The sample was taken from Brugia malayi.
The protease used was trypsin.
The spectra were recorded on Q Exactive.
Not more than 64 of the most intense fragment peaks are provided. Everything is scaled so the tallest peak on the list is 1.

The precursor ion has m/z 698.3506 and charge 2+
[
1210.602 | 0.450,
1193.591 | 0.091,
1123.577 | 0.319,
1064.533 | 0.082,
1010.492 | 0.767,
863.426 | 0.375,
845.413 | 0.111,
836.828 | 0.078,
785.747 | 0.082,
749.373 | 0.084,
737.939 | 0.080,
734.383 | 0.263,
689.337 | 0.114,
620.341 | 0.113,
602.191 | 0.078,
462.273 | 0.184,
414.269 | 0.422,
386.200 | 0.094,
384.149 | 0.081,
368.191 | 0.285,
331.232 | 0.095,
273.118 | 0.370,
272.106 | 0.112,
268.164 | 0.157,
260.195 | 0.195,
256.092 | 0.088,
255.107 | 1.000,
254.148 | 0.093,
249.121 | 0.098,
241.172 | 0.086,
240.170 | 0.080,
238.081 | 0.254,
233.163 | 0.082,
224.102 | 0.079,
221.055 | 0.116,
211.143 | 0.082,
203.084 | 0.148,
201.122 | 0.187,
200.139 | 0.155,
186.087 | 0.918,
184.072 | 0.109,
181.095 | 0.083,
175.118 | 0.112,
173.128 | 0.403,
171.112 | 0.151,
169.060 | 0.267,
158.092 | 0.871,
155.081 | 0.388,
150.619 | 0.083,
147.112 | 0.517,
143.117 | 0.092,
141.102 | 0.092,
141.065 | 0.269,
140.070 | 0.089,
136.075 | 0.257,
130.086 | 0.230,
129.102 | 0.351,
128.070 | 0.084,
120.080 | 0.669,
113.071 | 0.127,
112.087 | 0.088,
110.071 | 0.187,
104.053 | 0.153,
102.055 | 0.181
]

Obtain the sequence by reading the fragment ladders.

The precursor has m/z 698.3506 and charge 2+, which gives a neutral mass of 1394.687 Da.

The y ladder begins at 19.018 (water plus a proton) and is read from the C-terminus:
y1 147.112: +128.094 = K
y2 260.195: +113.083 = L/I
y3 331.232: +71.037 = A
y4 462.273: +131.041 = M
y6 620.341: +158.068 = tentatively A + S, or G + T, order unknown
y7 734.383: +114.042 = N
y8 863.426: +129.043 = E
y9 1010.492: +147.066 = F
y10 1123.577: +113.085 = L/I
y11 1210.602: +87.025 = S
Step from the final y ion to the whole peptide (MH+): 185.09 = tentatively A + N, or G + Q, order unknown

Series: b; read from: N-terminus; start: a proton (1.007):
b2 186.087: +185.080 = tentatively A + N, or G + Q, order unknown
b3 273.118: +87.031 = S
b4 386.200: +113.082 = L/I

That gives <185.080>SLFEN<158.068>MALK; these steps do not settle the rest. L = Leu or Ile.

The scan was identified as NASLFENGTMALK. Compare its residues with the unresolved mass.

185.080 = NA (calculated 185.080)
158.068 = GT (calculated 158.069)
Total: 1394.686 Da calculated, 1394.687 Da from the precursor.

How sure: very high, 99%
Peaks accounted for: [(102.055, "Imm-E"), (104.053, "Imm-M"), (120.080, "Imm-F"), (129.102, "y1-H2O"), (130.086, "y1-NH3"), (147.112, "y1"), (158.092, "a2"), (169.060, "b2-NH3"), (173.128, "SL-CO internal"), (186.087, "b2"), (201.122, "SL internal"), (203.084, "MA internal"), (255.107, "b3-H2O"), (256.092, "b3-NH3"), (260.195, "y2"), (273.118, "b3"), (331.232, "y3"), (368.191, "b4-H2O"), (386.200, "b4"), (462.273, "y4"), (620.341, "y6"), (689.337, "precursor-H2O++"), (734.383, "y7"), (845.413, "y8-H2O"), (863.426, "y8"), (1010.492, "y9"), (1123.577, "y10"), (1193.591, "y11-NH3"), (1210.602, "y11")]